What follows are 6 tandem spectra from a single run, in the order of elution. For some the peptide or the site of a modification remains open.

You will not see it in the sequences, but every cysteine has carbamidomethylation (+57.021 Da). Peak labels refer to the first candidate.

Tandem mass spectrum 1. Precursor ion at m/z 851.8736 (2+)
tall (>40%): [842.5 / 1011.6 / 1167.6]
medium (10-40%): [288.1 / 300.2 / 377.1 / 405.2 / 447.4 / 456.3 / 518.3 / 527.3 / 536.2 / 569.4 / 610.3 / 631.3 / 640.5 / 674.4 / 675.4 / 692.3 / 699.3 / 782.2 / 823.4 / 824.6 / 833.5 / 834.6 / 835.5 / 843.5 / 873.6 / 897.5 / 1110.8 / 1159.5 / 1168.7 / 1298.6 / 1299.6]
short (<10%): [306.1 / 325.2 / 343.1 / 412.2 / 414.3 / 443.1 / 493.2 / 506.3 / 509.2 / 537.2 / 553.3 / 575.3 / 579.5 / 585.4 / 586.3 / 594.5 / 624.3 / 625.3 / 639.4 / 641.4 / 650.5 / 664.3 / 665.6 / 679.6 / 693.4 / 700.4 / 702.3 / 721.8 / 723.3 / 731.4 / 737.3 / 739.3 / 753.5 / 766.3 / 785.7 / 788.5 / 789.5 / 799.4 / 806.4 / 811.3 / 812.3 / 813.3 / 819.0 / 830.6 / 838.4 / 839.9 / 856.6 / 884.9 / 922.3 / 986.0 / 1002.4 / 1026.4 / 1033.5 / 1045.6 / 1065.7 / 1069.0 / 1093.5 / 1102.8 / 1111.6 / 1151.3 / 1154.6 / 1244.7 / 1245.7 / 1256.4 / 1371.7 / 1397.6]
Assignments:
* 447.4 = y(4)
* 610.3 = y(5)
* 782.2 = y(7)
* 897.5 = y(8)
* 1011.6 = y(9)
* 506.3 = y(9)^2
* 1167.6 = y(11)
* 1298.6 = y(12)
* 1397.6 = y(13)
* 699.3 = y(13)^2
* 823.4 = y(15)^2
* 306.1 = b(3)
* 405.2 = b(4)
* 536.2 = b(5)
* 692.3 = b(7)
* 806.4 = b(8)
* 1256.4 = b(12)
* 1371.7 = b(13)
* 288.1 = b(3)-H2O
* 518.3 = b(5)-H2O
* 575.3 = b(6)-H2O
* 674.4 = b(7)-H2O
* 788.5 = b(8)-H2O
* 789.5 = b(8)-NH3
* 664.3 = a(7)
* 842.5 = parent-H2O^2
* 537.2 = b(5) iso1
* 675.4 = b(7)-H2O iso1
* 693.4 = b(7) iso1
* 1168.7 = y(11) iso1
* 1299.6 = y(12) iso1
Rank 1: GTFVMGVNDGDYDNAK
ID confidence: 99%
Modifications: none | Elemental formula: C72H107N19O27S | Calculated monoisotopic mass: 1701.7305 Da | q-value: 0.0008 | Organism: Cutibacterium granulosum | Stretches of unproven order: T2-F3, G6-V7, G10-D11, N14-K16

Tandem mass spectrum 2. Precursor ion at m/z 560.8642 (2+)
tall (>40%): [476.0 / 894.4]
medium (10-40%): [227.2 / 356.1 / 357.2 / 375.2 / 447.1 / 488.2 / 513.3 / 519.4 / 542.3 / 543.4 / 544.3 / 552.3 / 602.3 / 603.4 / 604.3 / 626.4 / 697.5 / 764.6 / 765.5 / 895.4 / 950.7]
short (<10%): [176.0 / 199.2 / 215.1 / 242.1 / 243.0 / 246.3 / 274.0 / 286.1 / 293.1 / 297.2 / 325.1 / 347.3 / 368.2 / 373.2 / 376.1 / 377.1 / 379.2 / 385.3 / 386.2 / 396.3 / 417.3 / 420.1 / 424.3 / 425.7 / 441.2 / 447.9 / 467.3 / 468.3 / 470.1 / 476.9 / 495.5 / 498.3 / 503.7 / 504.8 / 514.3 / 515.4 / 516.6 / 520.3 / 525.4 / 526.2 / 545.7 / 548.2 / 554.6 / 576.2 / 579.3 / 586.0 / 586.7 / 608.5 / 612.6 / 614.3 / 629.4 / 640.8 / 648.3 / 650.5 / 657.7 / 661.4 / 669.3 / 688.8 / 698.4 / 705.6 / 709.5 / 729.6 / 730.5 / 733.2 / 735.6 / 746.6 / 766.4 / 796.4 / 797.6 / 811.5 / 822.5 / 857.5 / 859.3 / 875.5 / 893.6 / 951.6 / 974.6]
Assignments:
* 357.2 = y(3)
* 513.3 = y(4)
* 626.4 = y(5)
* 697.5 = y(6)
* 893.6 = y(8)
* 950.7 = y(9)
* 476.0 = y(9)^2
* 525.4 = y(10)^2
* 325.1 = b(4)
* 424.3 = b(5)
* 764.6 = b(8)
* 974.6 = b(10)
* 297.2 = a(4)
* 514.3 = y(4) iso1
* 698.4 = y(6) iso1
* 951.6 = y(9) iso1
Rank 1: AVGPVALRPLK
ID confidence: 99%
Modifications: none | Elemental formula: C52H93N15O12 | Calculated monoisotopic mass: 1119.7128 Da | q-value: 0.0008 | Organism: Cutibacterium granulosum | Stretches of unproven order: P9-L10

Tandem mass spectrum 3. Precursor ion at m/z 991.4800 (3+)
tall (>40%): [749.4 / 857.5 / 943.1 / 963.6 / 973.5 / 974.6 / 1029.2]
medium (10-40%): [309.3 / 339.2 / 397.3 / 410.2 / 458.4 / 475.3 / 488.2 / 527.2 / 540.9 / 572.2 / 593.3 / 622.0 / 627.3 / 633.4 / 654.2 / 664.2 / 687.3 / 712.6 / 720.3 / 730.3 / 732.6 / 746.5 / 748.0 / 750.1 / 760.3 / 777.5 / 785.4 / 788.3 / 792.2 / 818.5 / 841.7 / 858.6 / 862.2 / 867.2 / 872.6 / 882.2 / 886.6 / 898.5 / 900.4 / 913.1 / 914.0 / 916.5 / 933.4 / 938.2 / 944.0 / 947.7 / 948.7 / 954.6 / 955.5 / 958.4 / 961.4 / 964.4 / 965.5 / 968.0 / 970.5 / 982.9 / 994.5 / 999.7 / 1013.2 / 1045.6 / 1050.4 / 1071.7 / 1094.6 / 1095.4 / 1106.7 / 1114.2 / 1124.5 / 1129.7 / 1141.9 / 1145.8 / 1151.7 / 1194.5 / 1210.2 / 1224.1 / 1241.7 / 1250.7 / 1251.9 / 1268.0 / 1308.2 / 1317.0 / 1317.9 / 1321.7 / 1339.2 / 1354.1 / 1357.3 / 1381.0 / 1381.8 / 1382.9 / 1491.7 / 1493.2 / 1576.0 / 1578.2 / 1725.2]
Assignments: no assignments
Rank 1: unknown

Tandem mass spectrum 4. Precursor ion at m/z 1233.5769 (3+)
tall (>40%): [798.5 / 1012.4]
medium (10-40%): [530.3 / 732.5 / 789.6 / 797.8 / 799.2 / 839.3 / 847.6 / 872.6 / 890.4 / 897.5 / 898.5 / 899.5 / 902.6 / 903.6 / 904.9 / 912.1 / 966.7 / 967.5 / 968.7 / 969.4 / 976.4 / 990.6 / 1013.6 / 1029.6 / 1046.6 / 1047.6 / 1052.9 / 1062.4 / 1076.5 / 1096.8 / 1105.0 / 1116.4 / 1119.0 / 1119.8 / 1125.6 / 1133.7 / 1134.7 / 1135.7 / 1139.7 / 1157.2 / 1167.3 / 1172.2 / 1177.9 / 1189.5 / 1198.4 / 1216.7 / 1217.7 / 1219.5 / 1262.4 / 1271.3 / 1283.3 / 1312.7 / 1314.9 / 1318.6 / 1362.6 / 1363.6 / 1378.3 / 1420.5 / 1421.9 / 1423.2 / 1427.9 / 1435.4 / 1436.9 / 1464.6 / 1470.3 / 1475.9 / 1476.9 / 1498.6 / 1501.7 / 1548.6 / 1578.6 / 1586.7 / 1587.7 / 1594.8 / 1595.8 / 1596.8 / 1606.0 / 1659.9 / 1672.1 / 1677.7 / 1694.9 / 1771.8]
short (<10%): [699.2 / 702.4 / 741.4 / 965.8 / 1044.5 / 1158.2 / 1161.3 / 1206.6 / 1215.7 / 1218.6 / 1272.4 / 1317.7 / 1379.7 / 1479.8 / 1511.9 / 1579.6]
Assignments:
* 1312.7 = y(11)
* 1498.6 = y(13)
* 1595.8 = y(14)
* 798.5 = y(14)^2
* 1694.9 = y(15)
* 912.1 = y(16)^2
* 1012.4 = y(18)^2
* 1119.0 = y(20)^2
* 1283.3 = y(23)^2
* 1318.6 = y(24)^2
* 976.4 = b(10)
* 1363.6 = b(14)
* 1596.8 = y(14) iso1
Rank 1: AMEGTDGAQDSAQTVDVTVQVPGEGELDSWLQ(+0.98)AHR
ID confidence: 35%

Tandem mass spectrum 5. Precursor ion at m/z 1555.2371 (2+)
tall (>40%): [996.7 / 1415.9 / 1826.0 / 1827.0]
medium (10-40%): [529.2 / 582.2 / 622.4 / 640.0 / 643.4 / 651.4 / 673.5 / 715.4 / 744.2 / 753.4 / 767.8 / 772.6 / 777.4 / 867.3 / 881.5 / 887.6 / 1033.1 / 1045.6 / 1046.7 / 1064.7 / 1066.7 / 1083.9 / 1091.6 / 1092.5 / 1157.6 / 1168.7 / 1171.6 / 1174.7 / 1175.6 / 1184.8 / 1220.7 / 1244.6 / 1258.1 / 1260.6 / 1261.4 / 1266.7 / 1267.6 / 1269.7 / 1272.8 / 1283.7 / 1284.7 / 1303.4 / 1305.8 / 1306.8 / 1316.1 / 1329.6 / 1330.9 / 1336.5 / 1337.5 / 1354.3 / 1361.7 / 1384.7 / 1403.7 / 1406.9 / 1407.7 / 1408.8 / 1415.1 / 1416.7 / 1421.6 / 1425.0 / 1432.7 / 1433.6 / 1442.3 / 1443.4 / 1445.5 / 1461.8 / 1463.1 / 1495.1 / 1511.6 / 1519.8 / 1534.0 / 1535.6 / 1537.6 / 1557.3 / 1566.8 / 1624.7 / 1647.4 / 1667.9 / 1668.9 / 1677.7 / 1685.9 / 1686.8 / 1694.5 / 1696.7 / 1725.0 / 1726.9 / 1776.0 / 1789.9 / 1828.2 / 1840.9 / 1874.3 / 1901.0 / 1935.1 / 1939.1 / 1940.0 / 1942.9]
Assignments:
* 772.6 = y(7)
* 887.6 = y(8)
* 1045.6 = y(10)
* 1174.7 = y(11)
* 1305.8 = y(12)
* 1406.9 = y(13)
* 1667.9 = y(15)
* 1725.0 = y(16)
* 1826.0 = y(17)
* 1939.1 = y(18)
* 1433.6 = y(27)^2
* 1283.7 = b(13)
* 1384.7 = b(14)
* 1935.1 = b(19)
* 1266.7 = b(13)-NH3
* 1685.9 = b(17)-NH3
* 1046.7 = y(10) iso1
* 1175.6 = y(11) iso1
* 1267.6 = b(13)-NH3 iso1
* 1284.7 = b(13) iso1
* 1306.8 = y(12) iso1
* 1407.7 = y(13) iso1
* 1686.8 = b(17)-NH3 iso1
* 1940.0 = y(18) iso1
Rank 1: GGQCPITAGEAQITGNFTMESADDLANVLK with an M+1 precursor
ID confidence: 45%
Competing matches: GGQ(+0.98)CPITAGEAQITGNFTMESADDLANVLK [20%]; GGQCPITAGEAQ(+0.98)ITGNFTMESADDLANVLK [15%]
The extra dalton could be deamidation or an isotope peak.

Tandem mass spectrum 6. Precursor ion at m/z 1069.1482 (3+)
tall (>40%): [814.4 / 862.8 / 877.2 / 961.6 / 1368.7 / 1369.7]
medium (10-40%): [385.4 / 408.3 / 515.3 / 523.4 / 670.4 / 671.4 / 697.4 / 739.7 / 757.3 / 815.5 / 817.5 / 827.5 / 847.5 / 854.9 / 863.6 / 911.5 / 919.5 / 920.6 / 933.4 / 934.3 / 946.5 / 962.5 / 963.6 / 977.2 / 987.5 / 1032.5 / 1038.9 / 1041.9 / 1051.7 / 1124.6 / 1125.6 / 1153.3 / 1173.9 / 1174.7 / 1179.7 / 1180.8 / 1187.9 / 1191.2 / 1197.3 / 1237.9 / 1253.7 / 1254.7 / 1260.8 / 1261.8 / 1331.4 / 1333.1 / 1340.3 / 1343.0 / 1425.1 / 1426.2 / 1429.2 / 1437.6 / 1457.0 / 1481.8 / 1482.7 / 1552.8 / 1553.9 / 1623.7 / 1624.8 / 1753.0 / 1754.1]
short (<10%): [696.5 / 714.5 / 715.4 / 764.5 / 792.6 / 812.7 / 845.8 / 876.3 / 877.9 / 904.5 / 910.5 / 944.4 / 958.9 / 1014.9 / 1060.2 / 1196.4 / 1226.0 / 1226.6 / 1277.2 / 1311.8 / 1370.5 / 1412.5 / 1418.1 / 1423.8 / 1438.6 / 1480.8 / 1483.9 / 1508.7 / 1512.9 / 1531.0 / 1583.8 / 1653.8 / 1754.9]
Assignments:
* 408.3 = y(3)
* 523.4 = y(4)
* 670.4 = y(5)
* 757.3 = y(6)
* 814.4 = y(7)
* 961.6 = y(8)
* 1124.6 = y(9)
* 1253.7 = y(10)
* 1368.7 = y(11)
* 1481.8 = y(12)
* 1552.8 = y(13)
* 812.7 = y(14)^2
* 904.5 = y(16)^2
* 1331.4 = y(25)^2
* 1437.6 = y(27)^2
* 1480.8 = y(28)^2
* 1653.8 = b(17)
* 827.5 = b(17)^2
* 862.8 = b(18)^2
* 919.5 = b(19)^2
* 977.2 = b(20)^2
* 1041.9 = b(21)^2
* 1457.0 = b(28)^2
* 815.5 = y(7) iso1
* 962.5 = y(8) iso1
* 1254.7 = y(10) iso1
* 1369.7 = y(11) iso1
* 1482.7 = y(12) iso1
* 1553.9 = y(13) iso1
Rank 1: NMSPN(+0.98)GGGRPEGNELAAAIDEYFGSFDNFK
ID confidence: 50%
Competing matches: NMSPNGGGRPEGN(+0.98)ELAAAIDEYFGSFDNFK [30%]; N(+0.98)MSPNGGGRPEGNELAAAIDEYFGSFDNFK [5%]
The site of the modification is ambiguous.
Organism: Cutibacterium granulosum

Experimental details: Sample: Cutibacterium granulosum DSM 20700. Proteins were cut into peptides with trypsin. Mass spectrometer Orbitrap Fusion Lumos, fragmentation CID. MS2 resolution: low (0.5 m/z tolerance).